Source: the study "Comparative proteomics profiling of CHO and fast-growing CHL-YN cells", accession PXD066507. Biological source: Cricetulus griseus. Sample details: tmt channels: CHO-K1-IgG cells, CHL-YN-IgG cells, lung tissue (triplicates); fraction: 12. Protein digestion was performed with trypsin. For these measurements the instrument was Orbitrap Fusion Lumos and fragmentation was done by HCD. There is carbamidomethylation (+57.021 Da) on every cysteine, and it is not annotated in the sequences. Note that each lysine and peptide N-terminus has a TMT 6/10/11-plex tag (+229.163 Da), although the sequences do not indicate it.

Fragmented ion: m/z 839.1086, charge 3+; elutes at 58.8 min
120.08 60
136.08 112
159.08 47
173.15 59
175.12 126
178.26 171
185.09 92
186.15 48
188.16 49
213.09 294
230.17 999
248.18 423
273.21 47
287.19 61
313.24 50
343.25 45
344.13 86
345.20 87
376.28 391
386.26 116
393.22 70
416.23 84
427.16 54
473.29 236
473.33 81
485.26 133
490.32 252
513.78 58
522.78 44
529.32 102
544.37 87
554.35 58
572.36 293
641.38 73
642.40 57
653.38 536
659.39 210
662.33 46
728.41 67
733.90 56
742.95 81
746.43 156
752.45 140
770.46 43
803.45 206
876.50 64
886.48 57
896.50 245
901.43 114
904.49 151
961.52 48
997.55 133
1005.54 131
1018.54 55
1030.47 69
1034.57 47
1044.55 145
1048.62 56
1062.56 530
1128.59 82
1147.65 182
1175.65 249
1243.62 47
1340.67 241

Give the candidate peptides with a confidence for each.
GVSVSSGTTGLPDMTGSVYNK
Match confidence: secure

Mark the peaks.
- 136.08: imm(Y)
- 159.08: internal-GT
- 185.09: internal-PD-CO
- 213.09: internal-PD
- 230.17: intact tag
- 287.19: b1
- 344.13: internal-PDM
- 376.28: y1
- 386.26: b2
- 473.29: b3
- 490.32: y2
- 544.37: a4
- 554.35: b4-H2O
- 572.36: b4
- 641.38: b5-H2O
- 653.38: y3
- 659.39: b5
- 662.33: y10-NH3(2+)
- 728.41: b6-H2O
- 746.43: b6
- 752.45: y4
- 803.45: b7
- 876.50: a8
- 886.48: b8-H2O
- 896.50: y6
- 904.49: b8
- 997.55: y7
- 1005.54: b9
- 1034.57: a10
- 1044.55: b10-H2O
- 1062.56: b10
- 1128.59: y8
- 1147.65: a11
- 1175.65: b11
- 1243.62: y9
- 1340.67: y10

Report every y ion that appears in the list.
y1, y2, y3, y4, y6, y7, y8, y9 and y10.

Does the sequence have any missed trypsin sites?
No, none.

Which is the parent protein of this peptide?
Ubiquitin-associated protein 2 (Ubap2, A0A8C2MDT5), residues 1008 to 1028; it is shared, with other genes numbering 1.